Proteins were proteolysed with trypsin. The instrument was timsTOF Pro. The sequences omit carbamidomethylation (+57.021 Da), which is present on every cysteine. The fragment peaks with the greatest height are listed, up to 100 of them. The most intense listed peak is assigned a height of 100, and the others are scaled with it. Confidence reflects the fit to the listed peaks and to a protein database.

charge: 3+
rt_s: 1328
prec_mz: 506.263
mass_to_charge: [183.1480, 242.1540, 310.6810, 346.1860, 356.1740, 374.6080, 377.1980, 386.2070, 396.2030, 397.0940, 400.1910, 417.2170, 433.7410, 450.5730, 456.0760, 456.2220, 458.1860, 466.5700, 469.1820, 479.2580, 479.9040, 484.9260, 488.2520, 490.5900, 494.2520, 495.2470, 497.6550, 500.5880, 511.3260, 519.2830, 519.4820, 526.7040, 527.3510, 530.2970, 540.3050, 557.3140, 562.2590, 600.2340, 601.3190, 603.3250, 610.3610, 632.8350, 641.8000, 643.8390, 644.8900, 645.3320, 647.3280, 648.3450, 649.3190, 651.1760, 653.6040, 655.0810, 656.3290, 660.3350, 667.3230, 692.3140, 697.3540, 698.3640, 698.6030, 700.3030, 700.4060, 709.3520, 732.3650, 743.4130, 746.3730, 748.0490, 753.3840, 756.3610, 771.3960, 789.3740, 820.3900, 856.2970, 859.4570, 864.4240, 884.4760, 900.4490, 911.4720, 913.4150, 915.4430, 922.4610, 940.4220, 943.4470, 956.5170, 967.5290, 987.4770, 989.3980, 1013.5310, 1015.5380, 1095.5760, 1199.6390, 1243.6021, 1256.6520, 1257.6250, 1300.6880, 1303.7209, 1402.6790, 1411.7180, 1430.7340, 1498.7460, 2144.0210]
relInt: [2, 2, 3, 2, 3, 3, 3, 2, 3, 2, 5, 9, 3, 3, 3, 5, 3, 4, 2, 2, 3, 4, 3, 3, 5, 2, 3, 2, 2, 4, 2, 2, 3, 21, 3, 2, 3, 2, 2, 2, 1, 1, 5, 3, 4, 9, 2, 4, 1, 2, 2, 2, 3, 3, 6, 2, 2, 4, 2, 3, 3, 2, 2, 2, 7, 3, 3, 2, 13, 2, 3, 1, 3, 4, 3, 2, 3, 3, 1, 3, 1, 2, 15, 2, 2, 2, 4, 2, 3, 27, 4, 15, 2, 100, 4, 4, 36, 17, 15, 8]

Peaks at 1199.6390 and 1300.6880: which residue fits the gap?
The two peaks differ by 101.0490; this matches threonine (T), residue mass 101.0477.

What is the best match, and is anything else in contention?
SETSRPLTDLQNR
Match probability: 99%

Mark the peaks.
[(377.1980, "b7-H2O^2"), (386.2070, "b7^2"), (400.1910, "y3-NH3"), (417.2170, "y3"), (500.5880, "precursor-NH3^3"), (530.2970, "y4"), (645.3320, "y5"), (746.3730, "y6"), (753.3840, "b7-H2O"), (771.3960, "b7"), (859.4570, "y7"), (956.5170, "y8"), (987.4770, "b9"), (1095.5760, "y9-NH3"), (1199.6390, "y10"), (1300.6880, "y11"), (1411.7180, "y12-H2O")]

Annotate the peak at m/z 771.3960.
m/z 771.3960 is b7: the first 7 residues (SETSRPL), charge 1+.

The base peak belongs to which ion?
Ion: y11. m/z: 1300.6880. Corresponds to the last 11 residues (TSRPLTDLQNR), charge 1+.

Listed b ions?
b7 and b9.